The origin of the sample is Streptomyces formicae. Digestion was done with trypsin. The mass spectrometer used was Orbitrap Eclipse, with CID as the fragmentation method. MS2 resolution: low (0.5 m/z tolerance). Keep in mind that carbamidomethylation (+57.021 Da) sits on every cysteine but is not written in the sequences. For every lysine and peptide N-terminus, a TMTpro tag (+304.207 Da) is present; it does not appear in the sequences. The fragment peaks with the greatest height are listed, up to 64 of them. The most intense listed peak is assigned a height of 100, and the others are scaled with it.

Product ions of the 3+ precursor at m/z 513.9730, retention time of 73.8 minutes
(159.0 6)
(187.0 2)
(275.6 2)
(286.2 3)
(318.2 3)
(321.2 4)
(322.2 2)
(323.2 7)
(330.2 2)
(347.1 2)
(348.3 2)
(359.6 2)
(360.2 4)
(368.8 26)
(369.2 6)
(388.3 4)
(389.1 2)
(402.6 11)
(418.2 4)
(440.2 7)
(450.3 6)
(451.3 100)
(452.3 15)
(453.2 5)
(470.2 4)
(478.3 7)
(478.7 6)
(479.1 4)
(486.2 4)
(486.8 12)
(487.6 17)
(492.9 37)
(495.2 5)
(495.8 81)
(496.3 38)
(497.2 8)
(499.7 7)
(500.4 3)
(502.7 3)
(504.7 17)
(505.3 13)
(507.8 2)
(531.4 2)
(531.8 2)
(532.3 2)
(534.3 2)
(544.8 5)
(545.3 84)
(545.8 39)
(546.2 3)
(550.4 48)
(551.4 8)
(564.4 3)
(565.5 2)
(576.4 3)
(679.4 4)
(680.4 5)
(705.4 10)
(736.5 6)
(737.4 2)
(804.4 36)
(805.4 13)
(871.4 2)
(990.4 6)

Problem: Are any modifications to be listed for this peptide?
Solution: No, none to report.

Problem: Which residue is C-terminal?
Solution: It is lysine (K).

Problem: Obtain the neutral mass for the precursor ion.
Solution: 1538.897 Da; that is (m/z − 1.00728) times 3.

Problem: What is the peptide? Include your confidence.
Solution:
1) GVEDVWVK [0.95]

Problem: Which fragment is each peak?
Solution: 451.3 y1, 550.4 y2, 736.5 y3, 368.8 y3^2, 418.2 y4^2, 705.4 b4, 804.4 b5, 402.6 b5^2, 990.4 b6, 495.8 b6^2, 545.3 b7^2, 486.8 b6-18^2, 159.0 imm(W), 452.3 y1 isotope, 551.4 y2 isotope, 737.4 y3 isotope, 805.4 b5 isotope

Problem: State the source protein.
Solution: GTP pyrophosphokinase (KY5_1297c, A0A291Q486), residues 702 to 709 (shared; other genes: 1).

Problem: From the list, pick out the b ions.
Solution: b4, b5, b6 and b7.

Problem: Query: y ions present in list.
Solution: y1, y2, y3 and y4.